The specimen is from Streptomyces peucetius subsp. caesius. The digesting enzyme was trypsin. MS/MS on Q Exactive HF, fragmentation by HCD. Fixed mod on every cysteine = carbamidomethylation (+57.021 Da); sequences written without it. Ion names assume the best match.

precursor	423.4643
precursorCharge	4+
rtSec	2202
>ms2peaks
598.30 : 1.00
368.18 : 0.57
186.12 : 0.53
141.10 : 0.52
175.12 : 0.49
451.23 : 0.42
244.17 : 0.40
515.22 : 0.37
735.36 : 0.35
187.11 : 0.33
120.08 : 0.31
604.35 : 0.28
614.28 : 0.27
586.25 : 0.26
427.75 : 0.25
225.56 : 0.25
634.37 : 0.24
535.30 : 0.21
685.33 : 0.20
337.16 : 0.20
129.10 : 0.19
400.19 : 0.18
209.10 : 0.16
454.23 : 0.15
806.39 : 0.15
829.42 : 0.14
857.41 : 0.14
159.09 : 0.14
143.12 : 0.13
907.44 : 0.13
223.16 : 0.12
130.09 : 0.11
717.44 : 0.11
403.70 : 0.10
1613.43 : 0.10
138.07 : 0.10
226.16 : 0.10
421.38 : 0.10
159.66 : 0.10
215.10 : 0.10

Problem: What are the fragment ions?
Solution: 175.12 y1; 451.23 y3; 598.30 y4; 735.36 y5; 368.18 y5 2+; 806.39 y6; 403.70 y6 2+; 907.44 y7; 454.23 y7 2+; 215.10 b2; 614.28 b5; 685.33 b6; 187.11 a2; 209.10 int(AH); 400.19 int(DRQ); 515.22 int(DRQD); 120.08 Imm-F

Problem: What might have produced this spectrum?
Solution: VDRQDAVTAHFFER
Chance of being right: 99%

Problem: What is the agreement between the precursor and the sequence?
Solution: Theory gives m/z 423.4629; the error is then +3.4 ppm.

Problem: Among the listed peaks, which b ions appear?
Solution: b2, b5 and b6.